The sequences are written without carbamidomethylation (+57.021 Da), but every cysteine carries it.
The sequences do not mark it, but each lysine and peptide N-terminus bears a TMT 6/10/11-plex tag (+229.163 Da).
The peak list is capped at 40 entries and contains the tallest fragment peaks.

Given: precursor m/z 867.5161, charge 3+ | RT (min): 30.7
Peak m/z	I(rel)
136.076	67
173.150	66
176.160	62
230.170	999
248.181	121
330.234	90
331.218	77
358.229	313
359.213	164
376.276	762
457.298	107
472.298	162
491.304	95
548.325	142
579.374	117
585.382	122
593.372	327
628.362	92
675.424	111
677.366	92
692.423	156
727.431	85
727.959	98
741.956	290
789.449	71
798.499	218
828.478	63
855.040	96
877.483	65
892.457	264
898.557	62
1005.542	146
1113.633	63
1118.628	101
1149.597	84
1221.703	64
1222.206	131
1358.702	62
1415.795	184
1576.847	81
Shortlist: {"QVGNVTKPTVIISQEGDK": "secure, 99%"}
PTMs: only the fixed ones; Chemical formula: C106[13C]12H201N26[15N]3O35; Precursor mass error: +4.3 ppm; Intensity explained: 73%; Bonds covered: 15 of 17; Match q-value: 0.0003; Protein's organism: Homo sapiens; Measured neutral mass: 2599.526 Da
Fragment annotation:
| m/z | ion |
|---|---|
| 230.170 | cleaved tag |
| 330.234 | a(1) |
| 358.229 | b(1) |
| 376.276 | y(1) |
| 457.298 | b(2) |
| 491.304 | y(2) |
| 548.325 | y(3) |
| 593.372 | b(7)²⁺ |
| 628.362 | b(4) |
| 677.366 | y(4) |
| 692.423 | b(9)²⁺ |
| 727.431 | b(5) |
| 741.956 | b(10)²⁺ |
| 798.499 | b(11)²⁺ |
| 828.478 | b(6) |
| 855.040 | b(12)²⁺ |
| 892.457 | y(6) |
| 898.557 | b(13)²⁺ |
| 1005.542 | y(7) |
| 1113.633 | y(17)-NH3²⁺ |
| 1118.628 | y(8) |
| 1415.795 | y(11) |

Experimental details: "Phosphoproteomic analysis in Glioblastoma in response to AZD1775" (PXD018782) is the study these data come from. The sample derives from Homo sapiens. Cleaved with trypsin. Peptide fragmentation: HCD.